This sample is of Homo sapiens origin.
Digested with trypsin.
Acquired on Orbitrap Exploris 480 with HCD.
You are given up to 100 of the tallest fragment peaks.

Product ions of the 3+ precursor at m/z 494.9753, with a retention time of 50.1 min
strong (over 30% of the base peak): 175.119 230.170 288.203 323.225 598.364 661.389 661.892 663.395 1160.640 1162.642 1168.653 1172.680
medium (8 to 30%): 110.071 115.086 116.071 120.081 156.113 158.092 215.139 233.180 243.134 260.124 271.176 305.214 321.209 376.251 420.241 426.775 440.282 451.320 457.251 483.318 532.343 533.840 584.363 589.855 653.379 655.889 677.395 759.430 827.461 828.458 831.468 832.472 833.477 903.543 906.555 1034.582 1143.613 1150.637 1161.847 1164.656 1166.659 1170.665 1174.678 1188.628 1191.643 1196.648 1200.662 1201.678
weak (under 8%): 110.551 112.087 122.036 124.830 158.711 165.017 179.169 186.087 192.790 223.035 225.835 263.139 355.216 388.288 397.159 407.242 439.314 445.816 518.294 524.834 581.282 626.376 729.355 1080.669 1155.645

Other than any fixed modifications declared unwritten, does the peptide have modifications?
Yes; a TMTpro tag on the N-terminus and a TMTpro tag on K2.

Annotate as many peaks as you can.
175.119 [y1+] | 288.203 [y2+] | 518.294 [y4+] | 532.343 [y6++] | 420.241 [b1+] | 426.775 [b2++] | 483.318 [b3++] | 533.840 [b4++] | 598.364 [b5++] | 158.092 [y1-NH3+] | 271.176 [y2-NH3+] | 524.834 [b4-H2O++] | 112.087 [immonium R-NH3] | 305.214 [whole tag]

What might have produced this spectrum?
(tmtpro)-DK(tmtpro)ITELR (confidence 98%)

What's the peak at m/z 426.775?
m/z 426.775 = b2++; the first 2 residues (DK), charge 2+.